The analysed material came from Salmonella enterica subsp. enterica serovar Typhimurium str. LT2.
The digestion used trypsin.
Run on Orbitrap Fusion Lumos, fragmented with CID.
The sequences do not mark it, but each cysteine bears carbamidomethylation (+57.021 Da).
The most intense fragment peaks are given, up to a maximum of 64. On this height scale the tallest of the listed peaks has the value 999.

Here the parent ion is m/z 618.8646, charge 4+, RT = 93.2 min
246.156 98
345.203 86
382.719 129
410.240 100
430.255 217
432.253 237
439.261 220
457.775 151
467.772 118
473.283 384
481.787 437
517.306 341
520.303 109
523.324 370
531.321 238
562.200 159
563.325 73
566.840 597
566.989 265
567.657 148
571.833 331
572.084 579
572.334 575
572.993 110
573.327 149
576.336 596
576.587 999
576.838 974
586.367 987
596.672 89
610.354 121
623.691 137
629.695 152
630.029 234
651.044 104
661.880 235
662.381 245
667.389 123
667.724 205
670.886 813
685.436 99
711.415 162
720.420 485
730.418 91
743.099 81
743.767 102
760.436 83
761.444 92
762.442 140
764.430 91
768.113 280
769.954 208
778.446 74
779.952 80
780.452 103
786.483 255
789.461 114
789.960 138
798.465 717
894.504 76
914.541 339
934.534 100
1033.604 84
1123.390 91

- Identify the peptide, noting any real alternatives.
  VAPAALPASVGVVVNNVQTVLNIAR
P(correct): 99%
Other candidates: none found

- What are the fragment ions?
  576.587: y23(4+)+i; 586.367: y5; 576.838: y23(4+)+2i; 670.886: y12(2+); 798.465: y15(2+); 576.336: y23(4+); 720.420: y13(2+); 473.283: y4; 523.324: b6; 914.541: y8; 786.483: y7; 662.381: y12-H2O(2+)+i; 661.880: y12-H2O(2+); 769.954: y14(2+); 711.415: y13-H2O(2+); 457.775: y8(2+); 789.960: y15-H2O(2+)+i; 789.461: y15-H2O(2+); 934.534: b11; 410.240: b5; 685.436: y6; 246.156: y2; 761.444: y14-NH3(2+); 1033.604: b12; 760.436: b9-H2O; 778.446: b9